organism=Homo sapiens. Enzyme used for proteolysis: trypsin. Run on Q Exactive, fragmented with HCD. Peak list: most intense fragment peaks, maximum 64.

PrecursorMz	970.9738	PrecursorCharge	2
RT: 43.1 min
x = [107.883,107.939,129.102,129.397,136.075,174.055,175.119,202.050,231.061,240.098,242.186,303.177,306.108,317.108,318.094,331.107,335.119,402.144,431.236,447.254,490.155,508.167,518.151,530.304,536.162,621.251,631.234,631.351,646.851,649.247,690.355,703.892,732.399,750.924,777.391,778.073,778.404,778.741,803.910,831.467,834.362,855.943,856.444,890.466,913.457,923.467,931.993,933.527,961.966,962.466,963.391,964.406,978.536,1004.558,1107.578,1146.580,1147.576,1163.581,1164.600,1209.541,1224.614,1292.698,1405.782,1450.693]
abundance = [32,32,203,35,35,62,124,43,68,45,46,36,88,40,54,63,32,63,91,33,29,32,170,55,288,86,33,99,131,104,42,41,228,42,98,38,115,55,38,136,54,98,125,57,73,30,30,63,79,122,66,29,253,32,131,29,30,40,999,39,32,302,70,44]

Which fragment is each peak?
175.119  y1
231.061  b2
242.186  internal LK
303.177  y2
306.108  internal SW[Dioxidation]
318.094  b3
431.236  y3
508.167  a4
518.151  b4-H2O
530.304  y4
536.162  b4
621.251  a5
631.234  b5-H2O
631.351  y5
646.851  y11 2+
649.247  b5
732.399  y6
803.910  y13-NH3 2+
831.467  y7
834.362  b7
855.943  y14 2+
856.444  y14 2+ 13C
913.457  y15 2+
961.966  parent-H2O 2+
962.466  parent-NH3 2+
978.536  y8
1107.578  y9
1146.580  y10-H2O
1147.576  y10-NH3
1164.600  y10
1209.541  b10
1292.698  y11
1405.782  y12

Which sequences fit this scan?
1. DDSW[Dioxidation]LKGEFVTTVQQR (90%)